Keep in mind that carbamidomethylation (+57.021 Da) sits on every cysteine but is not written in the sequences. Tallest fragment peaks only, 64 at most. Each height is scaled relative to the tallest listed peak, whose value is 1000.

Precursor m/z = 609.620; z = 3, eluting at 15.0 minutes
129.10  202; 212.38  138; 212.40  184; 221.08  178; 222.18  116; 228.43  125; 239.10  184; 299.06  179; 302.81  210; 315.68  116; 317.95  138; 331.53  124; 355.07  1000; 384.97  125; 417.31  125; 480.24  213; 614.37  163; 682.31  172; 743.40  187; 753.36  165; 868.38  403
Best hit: RYTSSSADSEEGKGPQK (confidence 0.90)
PTMs: none
Explained intensity: 34%
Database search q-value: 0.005
Precursor neutral mass: 1825.838 Da
Residues whose order the peaks leave open: R1-S6, S9-E10, G12-K17
Assignments:
129.10  202 y1-H2O; 212.38  138 ?; 212.40  184 ?; 221.08  178 ?; 222.18  116 ?; 228.43  125 ?; 239.10  184 ?; 299.06  179 ?; 302.81  210 ?; 315.68  116 ?; 317.95  138 ?; 331.53  124 ?; 355.07  1000 ?; 384.97  125 ?; 417.31  125 ?; 480.24  213 y9^2; 614.37  163 y6; 682.31  172 b6; 743.40  187 y7; 753.36  165 b7; 868.38  403 b8

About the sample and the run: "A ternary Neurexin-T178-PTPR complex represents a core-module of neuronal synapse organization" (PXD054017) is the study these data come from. Species in the dataset: Mus musculus and Rattus norvegicus. Proteins were digested with trypsin.